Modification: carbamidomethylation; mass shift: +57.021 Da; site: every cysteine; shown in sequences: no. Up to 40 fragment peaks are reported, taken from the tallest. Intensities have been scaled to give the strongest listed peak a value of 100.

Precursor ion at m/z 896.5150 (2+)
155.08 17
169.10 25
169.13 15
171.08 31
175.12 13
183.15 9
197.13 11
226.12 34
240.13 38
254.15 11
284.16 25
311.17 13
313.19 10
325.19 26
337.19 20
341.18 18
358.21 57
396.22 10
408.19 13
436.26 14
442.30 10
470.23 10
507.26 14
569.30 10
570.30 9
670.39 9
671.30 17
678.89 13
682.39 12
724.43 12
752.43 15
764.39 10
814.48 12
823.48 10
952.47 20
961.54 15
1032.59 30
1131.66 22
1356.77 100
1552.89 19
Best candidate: PAAPVPQVAFSAALSLPR (prob. 99%)
Mods: none | Chemical formula: C83H134N22O22 | Precursor mass error: +6.2 ppm | Bond coverage: 9 of 17 | Protein match: EMILIN-1 (EMILIN1, Q9Y6C2) | Organism: Homo sapiens | Specificity: one end was not made by the enzyme | Residues whose order the peaks leave open: P1-A2, P6-Q7, S11-P17
Explained peaks: y1 at 175.12, y8 at 814.48, y9 at 961.54, y10 at 1032.59, y11 at 1131.66, y13 at 1356.77, y13(2+) at 678.89, y15 at 1552.89, b2 at 169.10, b3 at 240.13, b4 at 337.19, b5 at 436.26, internal PV-CO at 169.13, internal PV at 197.13, internal PQ at 226.12, internal VPQ at 325.19, internal PQVA at 396.22

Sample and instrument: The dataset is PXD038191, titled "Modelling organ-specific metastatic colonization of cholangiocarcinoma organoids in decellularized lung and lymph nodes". Taxonomy: Homo sapiens. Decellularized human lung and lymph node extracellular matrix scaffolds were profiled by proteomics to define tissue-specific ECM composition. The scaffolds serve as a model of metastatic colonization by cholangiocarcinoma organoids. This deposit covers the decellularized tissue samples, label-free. Conditions of this sample: material: decellularized lung tissue. The enzyme used for digestion was trypsin. For these measurements the instrument was Orbitrap Fusion Lumos and fragmentation was done by HCD.